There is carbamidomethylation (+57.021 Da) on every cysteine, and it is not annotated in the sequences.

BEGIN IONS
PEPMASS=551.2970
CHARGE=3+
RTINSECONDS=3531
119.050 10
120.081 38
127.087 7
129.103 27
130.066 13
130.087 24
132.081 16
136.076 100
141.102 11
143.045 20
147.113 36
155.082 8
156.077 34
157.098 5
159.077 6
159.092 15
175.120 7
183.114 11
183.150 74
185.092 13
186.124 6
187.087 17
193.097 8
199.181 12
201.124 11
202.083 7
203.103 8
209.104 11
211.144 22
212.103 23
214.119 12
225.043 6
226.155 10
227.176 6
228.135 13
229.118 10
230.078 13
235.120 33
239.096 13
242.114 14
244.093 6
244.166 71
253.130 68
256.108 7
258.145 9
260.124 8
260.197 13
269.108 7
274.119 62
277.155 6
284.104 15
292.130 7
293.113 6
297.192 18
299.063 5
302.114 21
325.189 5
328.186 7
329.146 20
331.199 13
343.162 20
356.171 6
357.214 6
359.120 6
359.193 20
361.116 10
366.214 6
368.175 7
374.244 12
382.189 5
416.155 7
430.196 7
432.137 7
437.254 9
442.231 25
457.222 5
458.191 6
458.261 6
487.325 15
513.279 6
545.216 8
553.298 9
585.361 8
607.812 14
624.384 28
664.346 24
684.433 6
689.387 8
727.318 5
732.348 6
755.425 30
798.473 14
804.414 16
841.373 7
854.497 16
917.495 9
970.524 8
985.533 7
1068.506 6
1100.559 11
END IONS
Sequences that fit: {"GGPILNDMVMHINLK": "99%"}
Modifications: none; Molecular formula: C72H122N20O20S2; Monoisotopic mass: 1650.8586 Da
Annotated peaks:
* 147.11 = y1
* 260.20 = y2
* 374.24 = y3
* 487.33 = y4
* 244.17 = y4 2+
* 624.38 = y5
* 755.43 = y6
* 854.50 = y7
* 985.53 = y8
* 1100.56 = y9
* 607.81 = y10 2+
* 664.35 = y11 2+
* 513.28 = y13 3+
* 212.10 = b3
* 325.19 = b4
* 129.10 = y1-H2O
* 130.09 = y1-NH3
* 357.21 = y3-NH3
* 297.19 = a4
* 343.16 = internal-LND
* 361.12 = internal-NDM
* 368.18 = internal-VMH
* 382.19 = internal-MHI
* 553.30 = internal-PILND
Looks chimeric with: DWNVDLIPK (2+, m/z 550.29): b2 302.11, b3 416.16, y5 585.36, y6 684.43, y7 798.47

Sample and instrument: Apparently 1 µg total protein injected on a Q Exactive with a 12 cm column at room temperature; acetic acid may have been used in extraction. The enzyme used for digestion was trypsin. Fragmentation was carried out by HCD.